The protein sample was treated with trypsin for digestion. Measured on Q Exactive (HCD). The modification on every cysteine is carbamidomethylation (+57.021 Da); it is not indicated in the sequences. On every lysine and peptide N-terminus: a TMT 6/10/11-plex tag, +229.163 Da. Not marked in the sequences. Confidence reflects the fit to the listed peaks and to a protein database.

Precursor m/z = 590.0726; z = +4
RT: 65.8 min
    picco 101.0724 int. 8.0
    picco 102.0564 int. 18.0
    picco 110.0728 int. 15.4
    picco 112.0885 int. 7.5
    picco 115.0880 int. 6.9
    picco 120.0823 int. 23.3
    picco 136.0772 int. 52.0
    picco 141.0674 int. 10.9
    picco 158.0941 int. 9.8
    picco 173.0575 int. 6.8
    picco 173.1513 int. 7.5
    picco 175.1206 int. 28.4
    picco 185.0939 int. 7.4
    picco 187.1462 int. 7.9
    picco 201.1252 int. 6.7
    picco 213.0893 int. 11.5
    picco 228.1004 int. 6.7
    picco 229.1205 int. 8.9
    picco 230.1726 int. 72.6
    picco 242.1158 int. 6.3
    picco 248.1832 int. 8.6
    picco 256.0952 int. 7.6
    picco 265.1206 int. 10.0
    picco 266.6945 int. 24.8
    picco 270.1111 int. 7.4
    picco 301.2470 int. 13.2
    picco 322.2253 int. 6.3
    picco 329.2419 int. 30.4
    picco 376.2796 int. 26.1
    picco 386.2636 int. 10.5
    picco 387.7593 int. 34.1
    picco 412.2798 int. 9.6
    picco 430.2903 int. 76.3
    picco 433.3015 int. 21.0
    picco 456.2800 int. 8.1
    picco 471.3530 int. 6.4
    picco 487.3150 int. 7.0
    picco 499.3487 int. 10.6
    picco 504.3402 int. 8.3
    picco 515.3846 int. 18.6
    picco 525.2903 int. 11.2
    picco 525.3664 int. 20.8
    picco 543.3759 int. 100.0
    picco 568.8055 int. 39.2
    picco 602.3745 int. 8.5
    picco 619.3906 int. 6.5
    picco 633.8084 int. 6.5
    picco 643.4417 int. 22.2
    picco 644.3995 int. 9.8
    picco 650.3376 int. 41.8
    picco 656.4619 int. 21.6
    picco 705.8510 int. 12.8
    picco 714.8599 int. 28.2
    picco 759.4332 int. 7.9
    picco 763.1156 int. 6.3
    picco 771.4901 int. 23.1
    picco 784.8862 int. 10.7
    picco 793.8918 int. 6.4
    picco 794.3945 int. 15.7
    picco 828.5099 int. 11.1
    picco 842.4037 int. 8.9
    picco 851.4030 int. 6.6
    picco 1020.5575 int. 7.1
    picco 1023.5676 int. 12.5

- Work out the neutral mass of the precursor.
  By the relation M = (m/z − 1.00728) × 4, M is 2356.261 Da.

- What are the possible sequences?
  VTLLDGTEYSCDLEKR, high, 99%

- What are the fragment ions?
  175.1206 is y1, 266.6945 is y2^2, 387.7593 is y4^2, 525.2903 is y6^2, 568.8055 is y7^2, 650.3376 is y8^2, 714.8599 is y9^2, 793.8918 is y11^2, 851.4030 is y12^2, 329.2419 is b1, 430.2903 is b2, 543.3759 is b3, 656.4619 is b4, 771.4901 is b5, 828.5099 is b6, 158.0941 is y1-17, 644.3995 is y3-17, 705.8510 is y9-18^2, 784.8862 is y11-18^2, 842.4037 is y12-18^2, 412.2798 is b2-18, 525.3664 is b3-18, 301.2470 is a1, 515.3846 is a3, 173.0575 is DG internal, 201.1252 is LD-28 internal, 229.1205 is LD internal, 487.3150 is EK internal, 102.0564 is imm(E), 112.0885 is imm(R-17), 136.0772 is imm(Y), 230.1726 is tag ion